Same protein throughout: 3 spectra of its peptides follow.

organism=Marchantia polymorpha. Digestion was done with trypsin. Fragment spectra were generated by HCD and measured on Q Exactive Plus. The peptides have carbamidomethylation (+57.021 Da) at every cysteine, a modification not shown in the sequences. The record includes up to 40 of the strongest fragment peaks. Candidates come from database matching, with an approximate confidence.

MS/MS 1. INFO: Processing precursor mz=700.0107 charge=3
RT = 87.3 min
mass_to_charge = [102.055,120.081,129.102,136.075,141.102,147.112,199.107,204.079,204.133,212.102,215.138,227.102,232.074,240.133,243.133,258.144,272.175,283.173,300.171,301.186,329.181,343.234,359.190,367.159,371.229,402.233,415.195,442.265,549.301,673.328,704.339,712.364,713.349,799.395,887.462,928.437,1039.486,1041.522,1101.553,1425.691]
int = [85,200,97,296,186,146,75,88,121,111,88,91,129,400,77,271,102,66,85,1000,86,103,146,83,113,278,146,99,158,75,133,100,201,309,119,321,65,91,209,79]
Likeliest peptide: GSLIACAPEGTIESYFTPGK 99%
Labelled peaks:
102.06	imm(E)
120.08	imm(F)
129.10	y(1)-H2O
136.08	imm(Y)
147.11	y(1)
199.11	TP internal
204.08	AC-CO internal
204.13	y(2)
215.14	TI internal
227.10	PE internal
232.07	AC internal
240.13	b(3)-H2O
243.13	IE internal
258.14	b(3)
283.17	y(3)-H2O
301.19	y(3)
343.23	a(4)
371.23	b(4)
402.23	y(4)
442.27	b(5)
549.30	y(5)
673.33	b(7)
704.34	y(13)-H2O++
712.36	y(6)
713.35	y(13)++
799.40	y(7)
928.44	y(8)
1039.49	b(11)-H2O
1041.52	y(9)
1425.69	y(13)

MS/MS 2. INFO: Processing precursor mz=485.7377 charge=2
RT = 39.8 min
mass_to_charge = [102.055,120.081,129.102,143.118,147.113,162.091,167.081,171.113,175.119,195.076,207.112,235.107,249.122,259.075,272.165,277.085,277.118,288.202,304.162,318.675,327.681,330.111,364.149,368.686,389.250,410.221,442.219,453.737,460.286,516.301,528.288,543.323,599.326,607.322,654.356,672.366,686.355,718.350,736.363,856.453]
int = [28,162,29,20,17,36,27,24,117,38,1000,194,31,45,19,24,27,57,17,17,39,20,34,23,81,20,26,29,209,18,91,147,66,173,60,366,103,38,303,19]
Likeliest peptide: SFEM[+15.9949]ATLR 99%
Labelled peaks:
102.06	imm(E)
120.08	imm(F)
175.12	y(1)
207.11	a(2)
235.11	b(2)
249.12	FE-CO internal
259.08	EM[+15.9949]-H2O internal
272.17	y(5)-CH4SO++
277.09	EM[+15.9949] internal
277.12	FE internal
288.20	y(2)
304.16	y(5)++
364.15	b(3)
368.69	y(6)++
389.25	y(3)
410.22	y(7)-CH4SO++
442.22	y(7)++
453.74	prec-CH4SO++
460.29	y(4)
543.32	y(5)-CH4SO
607.32	y(5)
672.37	y(6)-CH4SO
718.35	y(6)-H2O
736.36	y(6)

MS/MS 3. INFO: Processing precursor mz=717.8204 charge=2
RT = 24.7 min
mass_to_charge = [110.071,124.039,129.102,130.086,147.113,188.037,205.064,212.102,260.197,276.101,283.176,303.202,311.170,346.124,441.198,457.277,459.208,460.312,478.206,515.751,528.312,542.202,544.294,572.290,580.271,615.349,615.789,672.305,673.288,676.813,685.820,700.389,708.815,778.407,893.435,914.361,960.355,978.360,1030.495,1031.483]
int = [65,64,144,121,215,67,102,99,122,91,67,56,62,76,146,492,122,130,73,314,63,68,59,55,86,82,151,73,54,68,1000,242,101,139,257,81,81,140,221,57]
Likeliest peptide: GM[+15.9949]AEHDYSAPGGVK 99%
Labelled peaks:
110.07	imm(H)
129.10	y(1)-H2O
130.09	y(1)-NH3
147.11	y(1)
205.06	b(2)
212.10	b(3)-CH4SO
276.10	b(3)
303.20	y(3)
311.17	PGGV internal
457.28	y(5)
478.21	b(5)-CH4SO
515.75	y(10)++
528.31	y(6)
542.20	b(5)
580.27	y(11)++
615.35	y(7)
615.79	y(12)++
685.82	prec-CH4SO++
708.82	prec-H2O++
778.41	y(8)
893.44	y(9)
914.36	b(9)-CH4SO
960.36	b(9)-H2O
978.36	b(9)
1030.50	y(10)

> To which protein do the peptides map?
Lipoxygenase (AXG93_2507s1220, A0A176W5K5).

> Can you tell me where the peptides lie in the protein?
SFEMATLR (269-276), GSLIACAPEGTIESYFTPGK (684-703), GMAEHDYSAPGGVK (732-745).

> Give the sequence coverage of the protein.
Of the 985 residues in the protein, the peptides cover 42, or 4%.